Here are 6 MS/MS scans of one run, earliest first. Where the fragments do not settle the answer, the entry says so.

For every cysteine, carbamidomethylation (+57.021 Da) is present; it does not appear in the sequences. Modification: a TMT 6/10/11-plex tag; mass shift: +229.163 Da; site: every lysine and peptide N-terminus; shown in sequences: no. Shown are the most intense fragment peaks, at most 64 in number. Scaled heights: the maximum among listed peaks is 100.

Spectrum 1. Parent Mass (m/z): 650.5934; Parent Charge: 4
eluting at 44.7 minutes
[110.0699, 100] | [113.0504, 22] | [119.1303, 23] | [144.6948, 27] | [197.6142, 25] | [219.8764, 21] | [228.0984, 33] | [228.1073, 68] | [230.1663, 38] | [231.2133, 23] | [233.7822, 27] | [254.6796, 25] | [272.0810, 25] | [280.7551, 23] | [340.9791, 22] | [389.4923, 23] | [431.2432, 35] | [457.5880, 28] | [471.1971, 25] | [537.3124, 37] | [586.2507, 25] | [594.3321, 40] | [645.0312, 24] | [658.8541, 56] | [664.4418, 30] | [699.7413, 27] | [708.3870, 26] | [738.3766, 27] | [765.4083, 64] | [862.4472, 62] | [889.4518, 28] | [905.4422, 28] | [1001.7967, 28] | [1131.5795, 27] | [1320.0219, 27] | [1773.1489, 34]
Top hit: GLDSNKNEVNHAAERVTTSV
Confidence in the match: probable, 90%
Formula: C103[13C]8H185N31[15N]2O38
Taxon: Mus musculus
Measured neutral mass: 2598.344 Da
Order taken from the database: G1-K6, H11-A12, A13-V20
Annotated peaks: 110.07 imm. H | 230.17 whole tag | 537.31 b6++ | 594.33 b7++ | 658.85 b8++ | 708.39 b9++ | 765.41 b10++ | 862.45 y8

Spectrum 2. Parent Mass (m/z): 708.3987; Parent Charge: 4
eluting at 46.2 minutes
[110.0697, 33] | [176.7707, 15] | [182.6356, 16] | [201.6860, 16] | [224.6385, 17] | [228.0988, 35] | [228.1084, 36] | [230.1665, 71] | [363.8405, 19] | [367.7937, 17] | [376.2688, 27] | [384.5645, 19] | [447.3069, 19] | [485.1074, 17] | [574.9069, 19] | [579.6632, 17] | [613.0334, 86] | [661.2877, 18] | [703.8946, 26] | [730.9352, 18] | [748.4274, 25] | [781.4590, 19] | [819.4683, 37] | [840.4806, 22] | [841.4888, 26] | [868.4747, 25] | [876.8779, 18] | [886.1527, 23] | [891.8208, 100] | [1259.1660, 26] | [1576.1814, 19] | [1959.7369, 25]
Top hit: LNERHYGGLTGLNKAETAAK
Confidence in the match: probable, 90%
Formula: C116[13C]12H211N32[15N]3O36
Measured neutral mass: 2829.566 Da
Order taken from the database: L1-L9, G11-K14, E16-A18
Annotated peaks: 110.07 imm. H | 230.17 whole tag | 376.27 y1 | 447.31 y2 | 703.89 prec-H2O++++ | 730.94 y10++ | 748.43 y5 | 781.46 y11++ | 819.47 y6

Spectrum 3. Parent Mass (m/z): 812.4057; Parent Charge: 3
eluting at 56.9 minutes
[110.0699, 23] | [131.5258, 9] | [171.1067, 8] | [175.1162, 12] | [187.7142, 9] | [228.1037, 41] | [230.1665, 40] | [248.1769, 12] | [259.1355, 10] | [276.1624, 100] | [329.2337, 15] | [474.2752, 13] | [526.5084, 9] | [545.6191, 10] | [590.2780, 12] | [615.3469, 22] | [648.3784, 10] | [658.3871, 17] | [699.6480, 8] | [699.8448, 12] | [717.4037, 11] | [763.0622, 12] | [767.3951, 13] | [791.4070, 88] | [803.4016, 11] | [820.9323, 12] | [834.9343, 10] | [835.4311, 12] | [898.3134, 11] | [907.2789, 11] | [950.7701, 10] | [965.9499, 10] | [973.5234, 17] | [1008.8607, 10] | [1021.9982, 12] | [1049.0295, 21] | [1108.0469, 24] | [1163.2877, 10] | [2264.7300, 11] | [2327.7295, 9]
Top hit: VLSELSDRQM(+15.99)AEQIAQDTR
Confidence in the match: probable, 90%
Formula: C97[13C]4H172N29[15N]O37S
Taxon: Mus musculus
Measured neutral mass: 2434.195 Da
Order taken from the database: L2-E4, L5-D7, R8-I14, A15-D17
Annotated peaks: 175.12 y1 | 230.17 whole tag | 259.14 y2-NH3 | 276.16 y2 | 329.23 b1 | 590.28 y5 | 658.39 b4 | 973.52 b7

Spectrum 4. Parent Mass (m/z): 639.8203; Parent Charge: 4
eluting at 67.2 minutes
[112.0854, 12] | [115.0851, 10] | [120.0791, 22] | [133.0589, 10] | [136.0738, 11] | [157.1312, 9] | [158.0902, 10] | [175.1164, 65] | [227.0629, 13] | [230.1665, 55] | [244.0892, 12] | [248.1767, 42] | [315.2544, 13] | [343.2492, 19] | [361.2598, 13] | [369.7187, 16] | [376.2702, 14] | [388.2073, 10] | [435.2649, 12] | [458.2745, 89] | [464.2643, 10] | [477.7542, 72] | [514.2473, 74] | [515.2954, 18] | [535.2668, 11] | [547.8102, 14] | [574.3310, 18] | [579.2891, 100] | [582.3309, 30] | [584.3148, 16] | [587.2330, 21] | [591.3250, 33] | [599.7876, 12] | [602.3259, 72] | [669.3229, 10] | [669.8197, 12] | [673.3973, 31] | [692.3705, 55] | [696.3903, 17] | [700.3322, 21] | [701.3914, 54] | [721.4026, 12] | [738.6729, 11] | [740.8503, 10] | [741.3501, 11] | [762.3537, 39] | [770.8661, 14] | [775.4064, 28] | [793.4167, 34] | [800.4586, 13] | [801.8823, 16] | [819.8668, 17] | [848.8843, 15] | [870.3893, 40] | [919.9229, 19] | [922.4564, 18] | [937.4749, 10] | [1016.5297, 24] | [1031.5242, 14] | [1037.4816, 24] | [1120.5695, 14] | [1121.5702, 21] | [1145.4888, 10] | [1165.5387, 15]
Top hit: unassigned
Measured neutral mass: 2555.252 Da

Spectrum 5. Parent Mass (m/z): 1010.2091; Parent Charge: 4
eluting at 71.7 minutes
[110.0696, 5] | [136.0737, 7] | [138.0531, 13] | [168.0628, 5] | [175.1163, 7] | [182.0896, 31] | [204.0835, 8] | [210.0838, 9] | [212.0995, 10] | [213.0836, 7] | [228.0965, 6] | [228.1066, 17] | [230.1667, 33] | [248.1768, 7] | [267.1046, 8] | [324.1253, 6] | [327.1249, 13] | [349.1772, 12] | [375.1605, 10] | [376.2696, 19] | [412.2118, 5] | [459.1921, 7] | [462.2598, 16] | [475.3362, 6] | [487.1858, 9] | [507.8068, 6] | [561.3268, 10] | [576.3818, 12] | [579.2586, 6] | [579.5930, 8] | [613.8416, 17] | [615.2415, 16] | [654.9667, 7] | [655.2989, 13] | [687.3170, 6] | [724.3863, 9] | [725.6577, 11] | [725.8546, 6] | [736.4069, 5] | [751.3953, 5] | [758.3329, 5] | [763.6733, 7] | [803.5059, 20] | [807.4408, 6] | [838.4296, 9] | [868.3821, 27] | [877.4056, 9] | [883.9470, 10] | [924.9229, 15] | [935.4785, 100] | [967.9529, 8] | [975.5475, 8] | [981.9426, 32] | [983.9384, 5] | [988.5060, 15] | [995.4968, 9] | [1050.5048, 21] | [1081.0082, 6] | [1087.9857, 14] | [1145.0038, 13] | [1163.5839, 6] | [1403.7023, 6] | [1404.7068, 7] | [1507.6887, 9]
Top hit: no reliable match
Measured neutral mass: 4036.807 Da

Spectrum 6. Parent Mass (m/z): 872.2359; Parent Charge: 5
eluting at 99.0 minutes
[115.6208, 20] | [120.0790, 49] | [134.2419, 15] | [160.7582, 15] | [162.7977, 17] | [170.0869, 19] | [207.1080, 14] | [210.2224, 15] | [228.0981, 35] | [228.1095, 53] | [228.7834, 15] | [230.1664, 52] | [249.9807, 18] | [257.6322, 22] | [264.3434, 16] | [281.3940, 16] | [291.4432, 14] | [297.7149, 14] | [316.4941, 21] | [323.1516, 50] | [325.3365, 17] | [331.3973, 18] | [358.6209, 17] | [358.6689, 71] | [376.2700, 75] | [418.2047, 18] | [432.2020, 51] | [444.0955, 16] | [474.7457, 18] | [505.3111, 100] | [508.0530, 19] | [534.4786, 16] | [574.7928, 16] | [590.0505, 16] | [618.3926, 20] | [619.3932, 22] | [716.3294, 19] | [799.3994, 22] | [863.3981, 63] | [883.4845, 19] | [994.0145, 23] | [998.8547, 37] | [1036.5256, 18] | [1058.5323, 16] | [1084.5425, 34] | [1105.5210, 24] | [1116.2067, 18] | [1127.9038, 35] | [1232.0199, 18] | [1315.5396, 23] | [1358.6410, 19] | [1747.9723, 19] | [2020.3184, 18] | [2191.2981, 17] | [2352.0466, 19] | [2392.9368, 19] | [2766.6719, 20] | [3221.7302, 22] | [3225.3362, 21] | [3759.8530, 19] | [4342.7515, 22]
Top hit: no reliable match
Measured neutral mass: 4356.143 Da

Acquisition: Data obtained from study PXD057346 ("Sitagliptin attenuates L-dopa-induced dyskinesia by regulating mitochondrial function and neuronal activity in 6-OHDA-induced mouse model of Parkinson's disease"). Source organism: Mus musculus. Experimental condition: run type: fraction series; material: striatum; mixed conditions: vehicle + L-dopa and sitagliptin + L-dopa; fraction: fraction 09. Digestion protease: trypsin. Instrument: Orbitrap Exploris 240; fragmentation: HCD.